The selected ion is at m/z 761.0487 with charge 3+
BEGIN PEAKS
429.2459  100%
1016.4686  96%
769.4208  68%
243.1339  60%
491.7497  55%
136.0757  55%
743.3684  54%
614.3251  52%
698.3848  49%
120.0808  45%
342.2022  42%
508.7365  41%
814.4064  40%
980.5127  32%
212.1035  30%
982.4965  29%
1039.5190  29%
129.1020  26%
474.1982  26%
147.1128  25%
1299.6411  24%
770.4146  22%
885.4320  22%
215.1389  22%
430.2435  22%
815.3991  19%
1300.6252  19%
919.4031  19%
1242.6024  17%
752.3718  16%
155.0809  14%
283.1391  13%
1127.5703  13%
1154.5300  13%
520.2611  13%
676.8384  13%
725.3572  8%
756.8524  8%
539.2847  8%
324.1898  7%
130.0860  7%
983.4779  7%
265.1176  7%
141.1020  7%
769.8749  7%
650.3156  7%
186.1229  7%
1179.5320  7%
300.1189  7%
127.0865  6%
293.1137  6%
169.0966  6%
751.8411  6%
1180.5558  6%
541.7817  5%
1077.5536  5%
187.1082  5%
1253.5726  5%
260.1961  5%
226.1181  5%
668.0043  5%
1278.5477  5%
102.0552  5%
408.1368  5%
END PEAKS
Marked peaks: 429.2459 -> y4, 769.4208 -> b7, 491.7497 -> y10^2, 743.3684 -> y7, 614.3251 -> y6, 698.3848 -> b6, 120.0808 -> imm F, 814.4064 -> y8, 980.5127 -> b9, 212.1035 -> int. PN, 982.4965 -> y10, 1039.5190 -> y11, 129.1020 -> y1-18, 474.1982 -> int. PNFD, 147.1128 -> y1, 1299.6411 -> b12, 885.4320 -> y9, 1242.6024 -> b11, 155.0809 -> int. GP, 283.1391 -> int. APN, 1127.5703 -> b10, 1154.5300 -> y12, 520.2611 -> y11^2, 725.3572 -> y7-18, 756.8524 -> y15^2, 130.0860 -> y1-17, 141.1020 -> int. AP-28, 769.8749 -> b15^2, 650.3156 -> b12^2, 127.0865 -> b2-17^2, 169.0966 -> int. AP, 226.1181 -> int. QP, 102.0552 -> imm E
Possible identities:
  LRLAEDAPNFDGPAAEGQPGQK	99%
PTMs: none | Formula: C98H153N29O34 | Bonds covered: 12 of 21 | Organism: Homo sapiens | Precursor neutral mass: 2280.124 Da | Order taken from the database: L1-D6, P8-N9, G17-Q18, P19-Q21

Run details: The sample under study is from Homo sapiens. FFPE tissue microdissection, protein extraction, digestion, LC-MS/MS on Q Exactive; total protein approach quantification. Recorded for this sample: material: colorectal tissue, microdissected cells (FFPE); clinical group: cancer. Dissociation method: HCD.